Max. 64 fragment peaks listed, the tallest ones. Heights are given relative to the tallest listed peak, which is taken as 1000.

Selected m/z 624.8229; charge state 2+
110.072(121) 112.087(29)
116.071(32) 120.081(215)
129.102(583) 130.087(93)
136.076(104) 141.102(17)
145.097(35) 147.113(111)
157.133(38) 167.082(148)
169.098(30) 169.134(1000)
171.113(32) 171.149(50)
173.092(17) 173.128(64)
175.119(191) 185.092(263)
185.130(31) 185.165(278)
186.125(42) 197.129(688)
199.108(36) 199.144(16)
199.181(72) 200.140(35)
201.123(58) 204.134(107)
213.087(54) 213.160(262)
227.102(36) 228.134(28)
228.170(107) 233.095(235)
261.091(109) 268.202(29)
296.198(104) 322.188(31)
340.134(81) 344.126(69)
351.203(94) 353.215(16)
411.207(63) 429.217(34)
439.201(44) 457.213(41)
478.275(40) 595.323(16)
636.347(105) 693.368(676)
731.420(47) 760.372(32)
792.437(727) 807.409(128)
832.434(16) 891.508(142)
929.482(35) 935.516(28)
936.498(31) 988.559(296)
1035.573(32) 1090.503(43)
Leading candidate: EMPVVGGSGIFR
Probability: 0.99
Theoretical neutral mass: 1247.6332 Da
Mass error: -1.6 ppm
Share of listed intensity explained: 37%
Backbone bonds with an ion: 7 of 11
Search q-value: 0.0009
Measured neutral mass: 1247.631 Da
Stretches of unproven order: E1-M2, G7-I10
Fragment ions: 175.119 -> y1; 322.188 -> y2; 636.347 -> y6; 693.368 -> y7; 792.437 -> y8; 891.508 -> y9; 988.559 -> y10; 261.091 -> b2; 457.213 -> b4; 340.134 -> b3-H2O; 439.201 -> b4-H2O; 233.095 -> a2; 429.217 -> a4; 296.198 -> int(PVV); 112.087 -> imm. R-NH3; 120.081 -> imm. F

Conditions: Protein digestion was performed with trypsin. The mass spectrometer used for acquisition was Q Exactive.